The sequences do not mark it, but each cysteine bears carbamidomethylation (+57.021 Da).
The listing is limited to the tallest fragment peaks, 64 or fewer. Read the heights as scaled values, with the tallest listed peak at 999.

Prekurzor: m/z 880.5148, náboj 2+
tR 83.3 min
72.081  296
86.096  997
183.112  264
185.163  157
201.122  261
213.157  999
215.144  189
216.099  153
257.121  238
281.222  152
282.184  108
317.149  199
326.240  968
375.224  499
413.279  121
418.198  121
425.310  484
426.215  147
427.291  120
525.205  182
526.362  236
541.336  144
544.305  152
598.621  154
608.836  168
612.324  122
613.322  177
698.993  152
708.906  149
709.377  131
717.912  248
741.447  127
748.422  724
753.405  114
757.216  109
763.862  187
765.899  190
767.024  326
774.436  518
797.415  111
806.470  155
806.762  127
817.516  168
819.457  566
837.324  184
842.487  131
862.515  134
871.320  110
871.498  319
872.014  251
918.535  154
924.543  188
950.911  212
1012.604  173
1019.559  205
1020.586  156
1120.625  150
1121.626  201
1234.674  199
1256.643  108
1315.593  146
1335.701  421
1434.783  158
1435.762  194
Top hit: VLIVTNTTVAPLYLDK
Estimated probability: 99%
Modifications: none; Calculated monoisotopic mass: 1759.0131 Da; Backbone bonds with an ion: 10 of 15; From protein: 3-dehydroquinate synthase, chloroplastic (L484_026650, W9SKI7); Protein positions: 194-209; Measured neutral mass: 1759.015 Da; Order not shown by the fragments: V1-L2, P11-Y13, L14-K16
Peak labels: 72.081 [immonium V]; 86.096 [immonium L/I]; 183.112 [int VT-18]; 185.163 [a2]; 201.122 [int VT]; 213.157 [b2]; 216.099 [int TN]; 326.240 [b3]; 375.224 [y3]; 425.310 [b4]; 427.291 [int LIVT]; 526.362 [b5]; 608.836 [y11-18^2+]; 709.377 [y13-17^2+]; 741.447 [b7]; 748.422 [y6]; 774.436 [y14^2+]; 819.457 [y7]; 842.487 [b8]; 871.498 [prec-18^2+]; 872.014 [prec-17^2+]; 918.535 [y8]; 924.543 [b9-17]; 1012.604 [b10]; 1019.559 [y9]; 1120.625 [y10]; 1121.626 [y10 M+1]; 1234.674 [y11]; 1335.701 [y12]; 1434.783 [y13]

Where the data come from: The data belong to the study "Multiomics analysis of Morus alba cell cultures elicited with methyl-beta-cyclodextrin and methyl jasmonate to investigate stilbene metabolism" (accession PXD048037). Taxon: Morus alba. Experimental condition: material: suspension culture cells; extract: total protein, phenol extraction, tryptic digest. The protease here was trypsin. Mass spectrometer: 6550 iFunnel Q-TOF LC/MS. Fragmentation method: CID.